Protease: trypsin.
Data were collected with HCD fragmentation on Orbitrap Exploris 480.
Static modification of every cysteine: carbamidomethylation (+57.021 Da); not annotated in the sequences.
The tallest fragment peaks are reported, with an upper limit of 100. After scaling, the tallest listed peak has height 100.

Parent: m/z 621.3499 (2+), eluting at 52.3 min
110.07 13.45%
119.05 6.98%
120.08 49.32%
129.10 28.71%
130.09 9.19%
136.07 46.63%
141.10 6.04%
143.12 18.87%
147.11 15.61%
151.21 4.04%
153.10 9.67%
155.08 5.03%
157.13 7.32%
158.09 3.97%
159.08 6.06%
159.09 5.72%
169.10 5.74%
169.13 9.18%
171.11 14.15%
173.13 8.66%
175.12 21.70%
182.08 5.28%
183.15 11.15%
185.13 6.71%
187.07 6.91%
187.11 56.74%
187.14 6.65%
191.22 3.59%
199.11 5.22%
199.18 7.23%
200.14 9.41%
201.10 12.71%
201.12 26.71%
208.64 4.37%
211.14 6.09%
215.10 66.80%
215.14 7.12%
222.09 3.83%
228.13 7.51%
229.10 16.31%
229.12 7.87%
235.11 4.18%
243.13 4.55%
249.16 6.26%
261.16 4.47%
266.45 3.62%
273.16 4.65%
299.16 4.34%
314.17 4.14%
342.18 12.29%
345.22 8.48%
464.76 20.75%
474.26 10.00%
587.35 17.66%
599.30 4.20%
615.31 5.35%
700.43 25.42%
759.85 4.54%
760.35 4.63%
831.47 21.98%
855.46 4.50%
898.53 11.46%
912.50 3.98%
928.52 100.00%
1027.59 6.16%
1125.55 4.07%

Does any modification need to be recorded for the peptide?
No modifications to list.

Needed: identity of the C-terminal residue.
Arginine (R)

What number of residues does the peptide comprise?
11 residues in total.

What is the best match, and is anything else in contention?
DVVPMLLEGLR [0.99]

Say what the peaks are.
143.12 (internal GL-CO); 158.09 (y1-NH3); 159.08 (internal EG-CO); 171.11 (internal GL); 175.12 (y1); 187.07 (internal EG); 187.11 (a2); 201.10 (internal PM-CO); 215.10 (b2); 215.14 (internal LE-CO); 229.10 (internal PM); 243.13 (internal LE); 314.17 (b3); 342.18 (internal PML); 345.22 (y3); 464.76 (y8++); 474.26 (y4); 587.35 (y5); 700.43 (y6); 831.47 (y7); 928.52 (y8); 1027.59 (y9)